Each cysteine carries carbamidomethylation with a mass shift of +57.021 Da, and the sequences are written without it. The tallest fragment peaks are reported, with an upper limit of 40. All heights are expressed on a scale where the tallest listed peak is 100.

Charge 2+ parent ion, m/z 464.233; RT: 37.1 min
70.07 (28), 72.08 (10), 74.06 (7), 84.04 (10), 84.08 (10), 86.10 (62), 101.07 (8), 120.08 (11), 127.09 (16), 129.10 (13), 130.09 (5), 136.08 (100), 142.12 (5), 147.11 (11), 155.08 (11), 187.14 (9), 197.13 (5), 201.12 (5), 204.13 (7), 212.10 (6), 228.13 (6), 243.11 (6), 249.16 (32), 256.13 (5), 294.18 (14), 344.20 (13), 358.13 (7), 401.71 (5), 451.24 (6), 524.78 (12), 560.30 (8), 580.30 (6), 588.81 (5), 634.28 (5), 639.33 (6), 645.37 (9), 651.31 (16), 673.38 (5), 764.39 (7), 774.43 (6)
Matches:
1. YLNQDFK: 99%
Mods: none
Elemental formula: C43H62N10O13
Monoisotopic mass: 926.4498 Da
Bonds covered: 4 of 6
Precursor neutral mass: 926.451 Da
Order taken from the database: N3-D5
Marked peaks: Q-NH3 immonium 84.04; K-NH3 immonium 84.08; L/I immonium 86.10; Q immonium 101.07; F immonium 120.08; y1-H2O 129.10; y1-NH3 130.09; Y immonium 136.08; y1 147.11; internal LN 228.13; internal NQ 243.11; a2 249.16; y2 294.18; internal NQD 358.13; b5 634.28; y5 651.31; y6 764.39

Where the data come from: The material is from Sparus aurata. Experimental condition: material: skin mucus; treatment: hypoxia. Digestion protease: trypsin. Which instrument? Q Exactive.